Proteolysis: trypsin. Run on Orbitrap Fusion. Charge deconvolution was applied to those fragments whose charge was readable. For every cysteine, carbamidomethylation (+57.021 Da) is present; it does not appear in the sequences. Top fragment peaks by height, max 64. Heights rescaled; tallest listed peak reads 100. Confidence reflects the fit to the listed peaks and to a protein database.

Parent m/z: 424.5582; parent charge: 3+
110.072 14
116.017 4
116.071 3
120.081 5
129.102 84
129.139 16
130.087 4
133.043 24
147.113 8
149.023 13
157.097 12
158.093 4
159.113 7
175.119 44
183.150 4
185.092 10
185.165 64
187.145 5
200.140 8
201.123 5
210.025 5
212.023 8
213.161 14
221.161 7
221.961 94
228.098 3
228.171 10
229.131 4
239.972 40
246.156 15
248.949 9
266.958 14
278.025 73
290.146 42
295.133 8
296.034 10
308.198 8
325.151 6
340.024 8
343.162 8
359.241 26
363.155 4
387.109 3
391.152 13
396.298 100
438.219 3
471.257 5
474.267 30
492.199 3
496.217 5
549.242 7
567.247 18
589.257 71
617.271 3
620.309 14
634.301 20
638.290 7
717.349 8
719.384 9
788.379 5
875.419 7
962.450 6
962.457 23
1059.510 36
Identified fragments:
- 175.119: y1
- 290.146: y2
- 492.199: y4
- 589.257: y5
- 295.133: y5++
- 717.349: y6
- 788.379: y7
- 875.419: y8
- 438.219: y8++
- 962.450: y9
- 1059.510: y10
- 213.161: b2
- 158.093: y1-NH3
- 185.165: a2
- 343.162: internal-PSSA
- 471.257: internal-PSSAK
Leading candidate: VLPSSAKPSDDR - 99%
Modified residues: none; Chemical formula: C53H90N16O20; Monoisotopic mass: 1270.6517 Da; Error: +0.8 ppm; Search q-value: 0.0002; Neutral mass: 1270.653 Da; Order not fixed by the main ion series: V1-L2, S9-D10